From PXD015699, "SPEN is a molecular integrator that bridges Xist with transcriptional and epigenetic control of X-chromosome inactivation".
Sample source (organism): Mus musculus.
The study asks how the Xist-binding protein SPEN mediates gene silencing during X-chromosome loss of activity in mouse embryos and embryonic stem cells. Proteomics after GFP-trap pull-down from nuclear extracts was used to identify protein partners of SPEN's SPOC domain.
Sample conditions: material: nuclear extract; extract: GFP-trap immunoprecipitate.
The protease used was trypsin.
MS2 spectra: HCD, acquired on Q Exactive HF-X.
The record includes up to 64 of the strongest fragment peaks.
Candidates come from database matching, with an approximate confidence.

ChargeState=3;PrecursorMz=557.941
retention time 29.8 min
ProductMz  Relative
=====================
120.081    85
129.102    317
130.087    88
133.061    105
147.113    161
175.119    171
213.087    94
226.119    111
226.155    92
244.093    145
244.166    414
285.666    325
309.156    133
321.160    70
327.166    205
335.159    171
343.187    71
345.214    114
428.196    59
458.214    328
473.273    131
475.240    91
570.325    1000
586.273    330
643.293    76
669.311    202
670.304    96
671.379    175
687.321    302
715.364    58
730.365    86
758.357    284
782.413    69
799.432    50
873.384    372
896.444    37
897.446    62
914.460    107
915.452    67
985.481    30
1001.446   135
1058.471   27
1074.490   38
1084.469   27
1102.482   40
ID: RWDQTADQTPGATPK, probability 99%
Modifications: none
Calculated monoisotopic mass: 1670.8012 Da
Intensity explained: 85%
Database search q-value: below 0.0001
Source protein: Splicing factor 3B subunit 1 (Sf3b1, Q99NB9)
Protein's organism: Mus musculus
Neutral mass: 1670.801 Da
Order not shown by the fragments: R1-W2, G11-A12
Peaks accounted for:
ion	m/z
y1-H2O+	129.102
y1-NH3+	130.087
y1+	147.113
int PGA	226.119
y2-H2O+	226.155
int DQ	244.093
y2+	244.166
y6++	285.666
int QTP-H2O	309.156
int QTP	327.166
b5-H2O++	335.159
b2+	343.187
y3+	345.214
b7-H2O++	428.196
b3+	458.214
y5+	473.273
y6+	570.325
b4+	586.273
b5-H2O+	669.311
y7+	671.379
b5+	687.321
a6+	730.365
b6+	758.357
y8-NH3+	782.413
y8+	799.432
b7+	873.384
y9-H2O+	896.444
y9+	914.460
b8+	1001.446
a9+	1074.490
b9+	1102.482